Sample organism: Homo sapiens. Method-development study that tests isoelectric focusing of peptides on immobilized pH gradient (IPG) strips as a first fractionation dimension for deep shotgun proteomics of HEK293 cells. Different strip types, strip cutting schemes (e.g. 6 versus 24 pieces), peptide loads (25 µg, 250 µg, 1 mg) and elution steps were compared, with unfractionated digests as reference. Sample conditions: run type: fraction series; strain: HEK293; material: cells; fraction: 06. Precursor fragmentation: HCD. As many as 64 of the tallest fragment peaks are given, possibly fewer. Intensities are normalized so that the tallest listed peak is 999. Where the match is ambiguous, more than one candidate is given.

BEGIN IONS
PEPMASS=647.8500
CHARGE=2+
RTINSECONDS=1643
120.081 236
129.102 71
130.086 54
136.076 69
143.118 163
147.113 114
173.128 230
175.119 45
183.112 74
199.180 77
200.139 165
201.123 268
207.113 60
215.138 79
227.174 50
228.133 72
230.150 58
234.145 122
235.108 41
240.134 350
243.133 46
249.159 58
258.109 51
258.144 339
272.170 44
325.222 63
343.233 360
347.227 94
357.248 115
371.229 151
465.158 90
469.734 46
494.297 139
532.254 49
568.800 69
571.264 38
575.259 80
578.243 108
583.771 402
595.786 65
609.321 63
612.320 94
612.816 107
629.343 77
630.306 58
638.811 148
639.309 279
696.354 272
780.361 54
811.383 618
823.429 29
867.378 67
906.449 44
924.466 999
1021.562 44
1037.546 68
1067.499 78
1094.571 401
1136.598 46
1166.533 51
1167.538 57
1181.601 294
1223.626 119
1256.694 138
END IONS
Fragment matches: 147.113 [y1+] | 234.145 [y2+] | 347.227 [y3+] | 494.297 [y4+] | 609.321 [y5+] | 696.354 [y6+] | 811.383 [y7+] | 924.466 [y8+] | 1037.546 [y9+] | 1094.571 [y10+] | 1181.601 [y11+] | 201.123 [b2+] | 258.144 [b3+] | 371.229 [b4+] | 129.102 [y1-H2O+] | 130.086 [y1-NH3+] | 906.449 [y8-H2O+] | 183.112 [b2-H2O+] | 240.134 [b3-H2O+] | 173.128 [a2+] | 230.150 [a3+] | 343.233 [a4+] | 199.180 [internal-II-CO] | 227.174 [internal-II] | 465.158 [internal-DSDF] | 120.081 [Imm-F]
Possible sequences:
  LSGIIDSDFLSK (99%)
PTMs: none
Elemental formula: C58H95N13O20
Calculated monoisotopic mass: 1293.6816 Da
Intensity explained: 63%